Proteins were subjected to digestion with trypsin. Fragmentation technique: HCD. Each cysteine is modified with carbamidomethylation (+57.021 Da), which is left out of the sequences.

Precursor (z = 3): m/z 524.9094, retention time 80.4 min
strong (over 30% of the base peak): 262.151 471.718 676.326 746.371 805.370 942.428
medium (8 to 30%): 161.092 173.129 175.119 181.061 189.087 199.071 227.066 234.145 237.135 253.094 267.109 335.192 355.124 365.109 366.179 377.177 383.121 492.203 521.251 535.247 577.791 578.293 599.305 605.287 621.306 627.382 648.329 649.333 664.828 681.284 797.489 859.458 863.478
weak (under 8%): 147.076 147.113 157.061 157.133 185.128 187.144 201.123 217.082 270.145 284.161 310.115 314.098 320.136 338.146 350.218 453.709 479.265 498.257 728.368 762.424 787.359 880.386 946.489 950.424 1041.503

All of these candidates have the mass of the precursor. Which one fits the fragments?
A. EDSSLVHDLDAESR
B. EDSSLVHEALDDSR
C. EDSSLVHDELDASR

B

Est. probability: 99%
Fragment assignments:
* 262.15 = y2
* 805.37 = y7
* 471.72 = y8 2+
* 676.33 = y6
* 942.43 = y8
* 492.20 = y4
* 605.29 = y5
* 227.07 = b2-H2O
* 377.18 = y3
* 237.14 = int. VH
* 267.11 = int. HE
* 521.25 = y9 2+
* 173.13 = int. SL-CO
* 175.12 = y1
* 621.31 = y11 2+
* 664.83 = y12 2+
* 366.18 = int. VHE
* 578.29 = y10 2+ 13C
* 577.79 = y10 2+
* 201.12 = int. SL
* 217.08 = a2
* 1041.50 = y9
* 787.36 = y7-H2O
* 185.13 = int. AL
* 479.27 = int. LVHE
* 314.10 = b3-H2O
* 950.42 = b9-H2O
* 320.14 = int. HEA-H2O
* 350.22 = int. LVH
* 157.13 = int. AL-CO
* 338.15 = int. HEA